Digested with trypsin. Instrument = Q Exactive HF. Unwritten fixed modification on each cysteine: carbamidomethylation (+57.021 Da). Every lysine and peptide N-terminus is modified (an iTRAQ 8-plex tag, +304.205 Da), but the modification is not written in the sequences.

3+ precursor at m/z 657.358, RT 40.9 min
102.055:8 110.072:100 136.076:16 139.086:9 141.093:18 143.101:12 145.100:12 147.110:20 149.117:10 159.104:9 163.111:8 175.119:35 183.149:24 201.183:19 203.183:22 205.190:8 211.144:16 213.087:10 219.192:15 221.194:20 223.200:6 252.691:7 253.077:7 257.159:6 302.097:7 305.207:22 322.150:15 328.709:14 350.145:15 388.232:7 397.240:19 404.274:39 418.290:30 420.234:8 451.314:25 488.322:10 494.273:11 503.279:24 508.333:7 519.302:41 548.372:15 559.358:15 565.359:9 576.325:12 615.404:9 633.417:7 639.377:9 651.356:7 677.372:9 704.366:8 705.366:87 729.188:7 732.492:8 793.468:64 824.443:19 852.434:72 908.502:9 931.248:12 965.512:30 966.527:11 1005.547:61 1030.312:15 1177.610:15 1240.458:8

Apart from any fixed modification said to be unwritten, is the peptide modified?
Modifications to report: none.

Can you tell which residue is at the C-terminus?
Arginine (R)

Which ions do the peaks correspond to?
102.055 imm(E), 110.072 imm(H), 175.119 y1, 183.149 internal LP-CO, 211.144 internal LP, 213.087 internal PD, 257.159 y2-NH3, 302.097 internal DGE, 328.709 y6++, 350.145 internal PDH, 388.232 y7-H2O++, 397.240 y7++, 404.274 b1, 488.322 y4, 494.273 y9-H2O++, 503.279 y9++, 519.302 b2, 559.358 y5, 576.325 b3, 639.377 y6-NH3, 651.356 precursor-H2O+++, 677.372 a4, 705.366 b4, 793.468 y7, 824.443 a5, 852.434 b5, 908.502 y8, 965.512 b6, 1005.547 y9, 1177.610 b8

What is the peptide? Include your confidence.
1. VDGEFLPDHPATLVR (near certain)

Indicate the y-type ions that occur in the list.
y1, y4, y5, y6, y7, y8 and y9.

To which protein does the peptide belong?
JHE-like carboxylesterase 1 (C7M84_015704, A0A423SQ32), residues 293 to 307; the same sequence is also encoded elsewhere (other genes: 4).